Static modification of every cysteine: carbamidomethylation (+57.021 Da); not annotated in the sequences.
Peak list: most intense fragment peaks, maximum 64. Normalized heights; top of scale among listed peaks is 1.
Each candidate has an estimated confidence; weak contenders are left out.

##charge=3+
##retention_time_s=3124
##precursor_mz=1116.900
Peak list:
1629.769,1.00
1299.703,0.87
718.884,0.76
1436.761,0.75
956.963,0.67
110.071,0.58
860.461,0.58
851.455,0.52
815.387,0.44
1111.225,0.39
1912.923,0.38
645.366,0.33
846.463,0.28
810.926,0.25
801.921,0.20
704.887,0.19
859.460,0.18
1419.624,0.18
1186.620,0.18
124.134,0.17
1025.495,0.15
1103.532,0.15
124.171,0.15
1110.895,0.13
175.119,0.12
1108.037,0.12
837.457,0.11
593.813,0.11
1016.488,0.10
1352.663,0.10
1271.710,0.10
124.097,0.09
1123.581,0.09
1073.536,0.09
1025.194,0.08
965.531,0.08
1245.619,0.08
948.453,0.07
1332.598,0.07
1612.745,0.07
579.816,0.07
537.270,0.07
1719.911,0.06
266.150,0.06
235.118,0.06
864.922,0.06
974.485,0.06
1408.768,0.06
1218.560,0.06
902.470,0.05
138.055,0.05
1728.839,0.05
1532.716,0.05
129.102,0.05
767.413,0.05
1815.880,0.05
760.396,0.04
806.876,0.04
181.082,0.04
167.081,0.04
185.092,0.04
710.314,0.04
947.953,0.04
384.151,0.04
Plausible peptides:
1) FENLREIGNLLHPSVPISNDEDVDNKVER (99%)
Mods: none | Elemental formula: C144H230N42O50 | Explained intensity: 88% | Protein match: Serine--tRNA ligase, cytoplasmic (SARS1, P49591) | Location: 129-157 | Protein's organism: Homo sapiens | Precursor neutral mass: 3347.678 Da
Fragment annotation:
- y1, 175.119
- y5, 645.366
- y6, 760.396
- y7, 859.460
- y8, 974.485
- y9, 1103.532
- y10, 1218.560
- y11, 1332.598
- y12, 1419.624
- y12(2+), 710.314
- y13, 1532.716
- y14, 1629.769
- y14(2+), 815.387
- y15, 1728.839
- y15(2+), 864.922
- y16, 1815.880
- y17, 1912.923
- y17(2+), 956.963
- y18(2+), 1025.495
- b7, 902.470
- b9, 1073.536
- b9(2+), 537.270
- b10, 1186.620
- b10(2+), 593.813
- b11, 1299.703
- b12, 1436.761
- b12(2+), 718.884
- b13(2+), 767.413
- b14(2+), 810.926
- b15, 1719.911
- b15(2+), 860.461
- b17(2+), 965.531
- b20(2+), 1123.581
- b22(2+), 1245.619
- b24(2+), 1352.663
- y14-NH3, 1612.745
- y14-NH3(2+), 806.876
- y17-H2O(2+), 947.953
- y17-NH3(2+), 948.453
- y18-H2O(2+), 1016.488
- b14-H2O(2+), 801.921
- b15-H2O(2+), 851.455
- a11, 1271.710
- a12, 1408.768
- parent-H2O(3+), 1110.895
- parent-NH3(3+), 1111.225
- internal PS-H2O, 167.081
- internal PS, 185.092
- internal HP, 235.118
- immonium H, 110.071

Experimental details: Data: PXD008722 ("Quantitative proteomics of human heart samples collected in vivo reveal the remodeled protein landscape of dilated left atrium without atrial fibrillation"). Biological source: Homo sapiens. Sample conditions: material: right atrium biopsy; clinical group: mitral valve regurgitation; fraction: 2. Enzyme used for proteolysis: trypsin. Spectra were acquired by HCD fragmentation; the instrument was Q Exactive.